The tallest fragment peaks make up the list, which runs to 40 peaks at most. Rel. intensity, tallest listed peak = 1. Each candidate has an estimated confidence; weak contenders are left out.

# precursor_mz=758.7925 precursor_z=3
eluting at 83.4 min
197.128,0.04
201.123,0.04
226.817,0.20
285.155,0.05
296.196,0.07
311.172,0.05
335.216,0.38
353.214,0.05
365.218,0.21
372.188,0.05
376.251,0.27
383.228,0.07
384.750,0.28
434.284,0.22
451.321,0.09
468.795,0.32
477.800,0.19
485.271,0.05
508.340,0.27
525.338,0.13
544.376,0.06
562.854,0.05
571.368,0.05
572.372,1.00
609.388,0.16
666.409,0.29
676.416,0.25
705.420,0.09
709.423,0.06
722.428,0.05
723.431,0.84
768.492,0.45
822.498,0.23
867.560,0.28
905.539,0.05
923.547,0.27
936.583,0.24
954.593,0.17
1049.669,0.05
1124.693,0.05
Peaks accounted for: 572.372 [b(3)], 723.431 [y(5)], 768.492 [b(5)], 666.409 [y(4)], 867.560 [b(6)], 376.251 [b(1)], 508.340 [y(2)], 923.547 [y(7)], 936.583 [b(7)-H2O], 822.498 [y(6)], 954.593 [b(7)], 609.388 [y(3)], 705.420 [y(5)-H2O], 451.321 [y(1)], 296.196 [internal-VPV], 383.228 [internal-PVVS], 544.376 [a(3)], 285.155 [internal-IGN], 1124.693 [b(9)], 905.539 [y(7)-H2O], 1049.669 [b(8)-H2O], 353.214 [y(5)-H2O++], 372.188 [internal-SIGN], 197.128 [internal-PV], 201.123 [internal-SI]
Best candidate: (tmtpro)-APVPVVSIGNLTVGGTGK(tmtpro)
Confidence: confident
Mods: a TMTpro tag on the N-terminus and a TMTpro tag on K18; Matched intensity: 68%; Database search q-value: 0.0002; From protein: Tetraacyldisaccharide 4'-kinase (lpxK, Q6MMX4); Residues: 33-50; Organism: Bdellovibrio bacteriovorus; Order taken from the database: P2-V3, P4-V5, I8-G9, N10-L11

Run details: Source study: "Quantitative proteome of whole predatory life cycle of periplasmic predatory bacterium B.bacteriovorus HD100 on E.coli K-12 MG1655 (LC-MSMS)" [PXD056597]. This one is from Bdellovibrio bacteriovorus HD100. Sample details: strain: HD100 and K-12 MG1655; material: cell pellet; genotype: wild type; medium: Ca/HEPES buffer. Proteins were subjected to digestion with trypsin. Instrument | Orbitrap Fusion Lumos.